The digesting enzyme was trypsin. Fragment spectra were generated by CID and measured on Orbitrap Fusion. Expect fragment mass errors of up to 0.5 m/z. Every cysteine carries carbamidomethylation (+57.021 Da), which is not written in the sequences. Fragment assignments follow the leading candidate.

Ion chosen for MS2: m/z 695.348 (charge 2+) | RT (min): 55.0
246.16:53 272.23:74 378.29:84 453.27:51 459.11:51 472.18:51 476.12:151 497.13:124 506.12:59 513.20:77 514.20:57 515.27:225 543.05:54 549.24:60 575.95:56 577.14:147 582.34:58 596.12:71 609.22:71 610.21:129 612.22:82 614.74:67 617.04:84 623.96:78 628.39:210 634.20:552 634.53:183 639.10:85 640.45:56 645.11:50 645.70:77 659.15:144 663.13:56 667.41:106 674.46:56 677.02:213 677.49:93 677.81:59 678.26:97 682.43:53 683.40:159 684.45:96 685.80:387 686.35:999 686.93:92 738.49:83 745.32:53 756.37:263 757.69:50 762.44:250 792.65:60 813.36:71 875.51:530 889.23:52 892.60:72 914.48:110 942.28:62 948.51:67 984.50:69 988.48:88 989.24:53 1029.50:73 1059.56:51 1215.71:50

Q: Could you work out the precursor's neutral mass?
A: The expression (m/z − 1.00728) × 2 evaluates to 1388.681 Da.

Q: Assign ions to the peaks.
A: {"y4-NH3": 459.11, "y4": 476.12, "b6-H2O": 497.13, "b6": 515.27, "y5": 577.14, "b7-H2O": 610.21, "b7": 628.39, "y6": 634.20, "precursor-H2O 2+": 686.35, "b8-H2O": 738.49, "y7-NH3": 745.32, "b8": 756.37, "y7": 762.44, "b9": 813.36, "y8": 875.51, "b10": 914.48, "y9": 988.48, "b11": 1029.50, "y10": 1059.56, "b13": 1215.71}

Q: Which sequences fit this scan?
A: SATAAILQGTDGER
Certainty: 99%

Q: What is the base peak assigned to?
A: It is precursor-H2O 2+ at m/z 686.35: the whole peptide after loss of water.

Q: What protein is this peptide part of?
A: ABC transporter domain-containing protein (AB1Y20_014428, A0AB34IGK4), residues 209 to 222.

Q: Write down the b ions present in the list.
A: b6, b7, b8, b9, b10, b11 and b13.

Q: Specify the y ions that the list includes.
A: y4, y5, y6, y7, y8, y9 and y10.